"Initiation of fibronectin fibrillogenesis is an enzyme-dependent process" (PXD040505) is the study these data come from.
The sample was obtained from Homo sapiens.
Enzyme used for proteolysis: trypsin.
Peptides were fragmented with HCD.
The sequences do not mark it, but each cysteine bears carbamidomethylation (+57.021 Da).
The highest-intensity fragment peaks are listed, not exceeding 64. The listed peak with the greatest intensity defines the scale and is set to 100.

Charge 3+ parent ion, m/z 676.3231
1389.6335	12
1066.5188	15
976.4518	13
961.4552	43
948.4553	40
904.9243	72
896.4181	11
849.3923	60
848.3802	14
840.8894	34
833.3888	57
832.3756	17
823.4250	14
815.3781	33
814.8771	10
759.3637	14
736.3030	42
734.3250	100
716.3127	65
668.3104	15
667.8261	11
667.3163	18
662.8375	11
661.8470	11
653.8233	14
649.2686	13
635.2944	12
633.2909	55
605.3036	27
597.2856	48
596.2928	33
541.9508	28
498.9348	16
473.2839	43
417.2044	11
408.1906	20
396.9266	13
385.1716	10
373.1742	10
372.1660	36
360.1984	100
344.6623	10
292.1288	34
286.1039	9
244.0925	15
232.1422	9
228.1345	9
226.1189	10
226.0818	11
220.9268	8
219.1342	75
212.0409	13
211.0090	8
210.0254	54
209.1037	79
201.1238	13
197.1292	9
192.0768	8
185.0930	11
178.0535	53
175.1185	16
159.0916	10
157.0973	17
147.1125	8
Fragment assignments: 219.1342 is y2; 823.4250 is y7; 1066.5188 is y9; 209.1037 is b2; 372.1660 is b3; 734.3250 is b7; 833.3888 is b8; 417.2044 is b8++; 961.4552 is b9; 1389.6335 is b13; 759.3637 is b14++; 840.8894 is b15++; 904.9243 is b16++; 201.1238 is y2-H2O; 716.3127 is b7-H2O; 815.3781 is b8-H2O; 408.1906 is b8-H2O++; 832.3756 is b15-NH3++; 896.4181 is b16-NH3++; 226.0818 is internal-NE-H2O; 228.1345 is internal-VQ; 244.0925 is internal-NE; 292.1288 is internal-YQ
Candidates, best first:
1. AHYGGFTVQNEANKYQIS: firm, 99%
Intensity explained: 46%; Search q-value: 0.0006